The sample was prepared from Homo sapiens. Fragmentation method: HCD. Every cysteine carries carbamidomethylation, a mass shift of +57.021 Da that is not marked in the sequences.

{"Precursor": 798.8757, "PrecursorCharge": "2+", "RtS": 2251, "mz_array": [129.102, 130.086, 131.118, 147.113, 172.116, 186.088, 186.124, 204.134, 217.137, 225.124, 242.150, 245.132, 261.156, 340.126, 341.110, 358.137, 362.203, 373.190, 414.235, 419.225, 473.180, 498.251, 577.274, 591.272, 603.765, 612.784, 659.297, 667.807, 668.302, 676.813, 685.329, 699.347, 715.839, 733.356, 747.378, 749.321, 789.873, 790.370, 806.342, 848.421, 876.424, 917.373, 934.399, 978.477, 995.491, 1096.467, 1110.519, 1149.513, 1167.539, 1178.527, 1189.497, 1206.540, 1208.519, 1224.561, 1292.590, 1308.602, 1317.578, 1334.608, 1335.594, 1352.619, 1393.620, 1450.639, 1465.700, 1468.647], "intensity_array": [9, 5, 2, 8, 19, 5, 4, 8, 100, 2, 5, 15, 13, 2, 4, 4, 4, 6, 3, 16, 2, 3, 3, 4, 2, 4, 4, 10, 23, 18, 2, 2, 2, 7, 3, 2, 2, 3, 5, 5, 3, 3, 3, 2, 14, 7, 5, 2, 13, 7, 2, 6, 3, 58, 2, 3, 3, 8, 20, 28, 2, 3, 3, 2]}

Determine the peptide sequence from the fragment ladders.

For the precursor at m/z 798.8757 in charge state 2+, the neutral mass is 1595.737 Da.

The y ions, taken from the C-terminus, build up from water plus a proton (19.018):
y1 147.113: +128.095 = K
y2 204.134: +57.021 = G
y3 261.156: +57.022 = G
y4 362.203: +101.047 = T
y5 419.225: +57.022 = G
y7 591.272: +172.047 = possibly D + G
y8 747.378: +156.106 = R
y9 848.421: +101.043 = T
y10 995.491: +147.070 = F
y11 1110.519: +115.028 = D
y12 1167.539: +57.020 = G
y13 1224.561: +57.022 = G
y14 1352.619: +128.058 = Q
y15 1465.700: +113.081 = L/I
How far from the last y ion to MH+? 131.04 = M

The b ladder begins at 1.007 (a proton) and is read from the N-terminus:
b2 245.132: +244.125 = possibly F + P, or L/I + M
b3 373.190: +128.058 = Q
b 1178.527: +805.337 = an unassigned stretch
b 1393.620: +215.093 = possibly N + T, or Q + S
b 1450.639: +57.019 = G
Gap between the last b ion and the whole peptide (MH+, less water): 128.09 = K

From these steps alone: MLQGGDFTR{172.047}GTGGK. Any L could be I.

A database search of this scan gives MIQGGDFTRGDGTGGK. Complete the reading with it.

172.047 = GD (calculated 172.048)
Calculated mass 1595.736 Da; observed 1595.737 Da.

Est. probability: 0.99
Matched peaks:
217.137  a2+
1224.561  y13+
1352.619  y14+
668.302  y14-NH3++
1335.594  y14-NH3+
676.813  y14++
419.225  y5+
245.132  b2+
995.491  y10+
261.156  y3+
1167.539  y12+
667.807  y14-H2O++
129.102  y1-H2O+
204.134  y2+
1334.608  y14-H2O+
147.113  y1+
1178.527  b11+
733.356  y15++
1206.540  y13-H2O+
373.190  b3+
242.150  int IQ
848.421  y9+
186.088  int QG
130.086  y1-NH3+
1110.519  y11+
591.272  y7+
612.784  y13++
358.137  int QGGD
186.124  y2-H2O+
362.203  y4+
747.378  y8+
1465.700  y15+
498.251  y10++
1450.639  b15+
790.370  precursor-H2O++ 13C
1393.620  b14+
789.873  precursor-H2O++